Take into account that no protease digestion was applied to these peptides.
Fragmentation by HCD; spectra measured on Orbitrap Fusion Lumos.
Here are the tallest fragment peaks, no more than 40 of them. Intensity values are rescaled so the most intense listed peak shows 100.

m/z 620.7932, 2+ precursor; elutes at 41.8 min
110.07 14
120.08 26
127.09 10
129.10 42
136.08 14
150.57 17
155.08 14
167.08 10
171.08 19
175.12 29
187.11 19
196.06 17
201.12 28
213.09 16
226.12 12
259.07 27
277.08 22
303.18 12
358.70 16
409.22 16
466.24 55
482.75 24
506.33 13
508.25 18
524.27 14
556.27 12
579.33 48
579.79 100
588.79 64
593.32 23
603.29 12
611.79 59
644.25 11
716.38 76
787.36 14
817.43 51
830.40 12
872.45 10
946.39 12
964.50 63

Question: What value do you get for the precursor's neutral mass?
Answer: 1239.572 Da [(m/z − 1.00728) × 2].

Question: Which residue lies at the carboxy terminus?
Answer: It is arginine (R).

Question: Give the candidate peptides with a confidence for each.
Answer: EM(ox)FTHLYQR, 99%

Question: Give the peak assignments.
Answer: 175.12 (y1) | 303.18 (y2) | 466.24 (y3) | 579.33 (y4) | 716.38 (y5) | 358.70 (y5 2+) | 817.43 (y6) | 409.22 (y6 2+) | 964.50 (y7) | 482.75 (y7 2+) | 556.27 (y8 2+) | 277.08 (b2) | 524.27 (y8-CH4SO 2+) | 213.09 (b2-CH4SO) | 259.07 (b2-H2O) | 644.25 (b5-H2O) | 588.79 (prec-CH4SO 2+) | 611.79 (prec-H2O 2+) | 110.07 (immonium H) | 120.08 (immonium F) | 136.08 (immonium Y)

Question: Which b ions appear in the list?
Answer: b2.

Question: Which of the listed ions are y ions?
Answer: y1, y2, y3, y4, y5, y6, y7 and y8.